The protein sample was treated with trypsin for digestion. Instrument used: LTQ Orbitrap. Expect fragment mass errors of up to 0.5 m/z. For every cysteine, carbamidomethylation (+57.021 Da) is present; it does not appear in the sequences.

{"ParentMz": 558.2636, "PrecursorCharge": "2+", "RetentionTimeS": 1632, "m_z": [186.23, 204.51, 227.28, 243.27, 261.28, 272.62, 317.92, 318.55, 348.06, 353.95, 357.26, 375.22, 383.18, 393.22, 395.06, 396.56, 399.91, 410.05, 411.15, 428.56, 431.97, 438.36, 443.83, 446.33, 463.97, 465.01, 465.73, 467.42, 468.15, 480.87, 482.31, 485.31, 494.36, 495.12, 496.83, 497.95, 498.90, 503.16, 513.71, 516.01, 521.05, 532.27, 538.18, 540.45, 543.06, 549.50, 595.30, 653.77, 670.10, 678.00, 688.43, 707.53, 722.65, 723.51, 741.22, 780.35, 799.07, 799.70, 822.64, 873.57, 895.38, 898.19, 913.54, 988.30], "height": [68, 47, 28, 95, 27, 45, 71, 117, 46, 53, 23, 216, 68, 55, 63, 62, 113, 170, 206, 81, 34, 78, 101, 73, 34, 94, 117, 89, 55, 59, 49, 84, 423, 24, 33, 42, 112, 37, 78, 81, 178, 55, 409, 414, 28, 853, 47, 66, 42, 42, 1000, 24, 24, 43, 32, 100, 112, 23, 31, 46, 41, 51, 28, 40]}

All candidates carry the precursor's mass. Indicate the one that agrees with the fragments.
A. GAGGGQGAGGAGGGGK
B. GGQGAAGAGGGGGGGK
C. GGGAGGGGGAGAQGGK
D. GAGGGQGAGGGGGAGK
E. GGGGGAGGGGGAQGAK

Answer: A, GAGGGQGAGGAGGGGK. Matched b and y ions per candidate: 16 for A, 9 for B, 5 for C, 12 for D and 3 for E.

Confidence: high
Assigned peaks: {"b4 or y3-H2O": 243.27, "y3": 261.28, "y4": 318.55, "y5-H2O": 357.26, "y5": 375.22, "b6-NH3": 411.15, "y6": 446.33, "y13^2+": 465.73, "b7-H2O": 467.42, "b7-NH3": 468.15, "b7": 485.31, "y14^2+": 494.36, "b8-H2O": 538.18, "parent-H2O^2+": 549.50, "b9-H2O": 595.30, "y10": 688.43, "b11-H2O": 723.51, "b12-H2O": 780.35, "y12": 873.57, "b14-NH3": 895.38, "y13-NH3": 913.54}